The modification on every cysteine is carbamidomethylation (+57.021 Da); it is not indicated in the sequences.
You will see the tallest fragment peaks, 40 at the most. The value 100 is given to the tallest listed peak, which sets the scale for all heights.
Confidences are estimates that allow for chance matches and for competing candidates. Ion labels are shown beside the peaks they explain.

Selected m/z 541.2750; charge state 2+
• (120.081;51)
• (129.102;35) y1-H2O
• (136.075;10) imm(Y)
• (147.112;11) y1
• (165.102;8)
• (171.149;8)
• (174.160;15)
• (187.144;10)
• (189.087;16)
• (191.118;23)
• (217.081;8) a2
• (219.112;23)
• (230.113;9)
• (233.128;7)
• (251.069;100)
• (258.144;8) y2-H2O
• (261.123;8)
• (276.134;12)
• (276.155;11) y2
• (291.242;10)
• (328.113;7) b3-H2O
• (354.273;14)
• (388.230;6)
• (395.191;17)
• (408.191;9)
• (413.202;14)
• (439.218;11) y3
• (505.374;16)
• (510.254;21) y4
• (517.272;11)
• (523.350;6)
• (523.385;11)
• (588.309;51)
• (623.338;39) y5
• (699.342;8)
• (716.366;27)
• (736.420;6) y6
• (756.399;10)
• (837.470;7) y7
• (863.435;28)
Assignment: EDTILAYEK
Confidence: 99%
Other candidates: none close
Modifications: none
Molecular formula: C48H76N10O18
Precursor mass error: +1.4 ppm
Matched intensity: 25%
Bond coverage: 7 of 8
Observed mass: 1080.535 Da
Stretches of unproven order: E1-D2

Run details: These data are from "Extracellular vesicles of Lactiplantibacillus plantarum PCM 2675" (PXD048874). Protease used: trypsin. Tandem mass spectra were obtained on Q Exactive HF.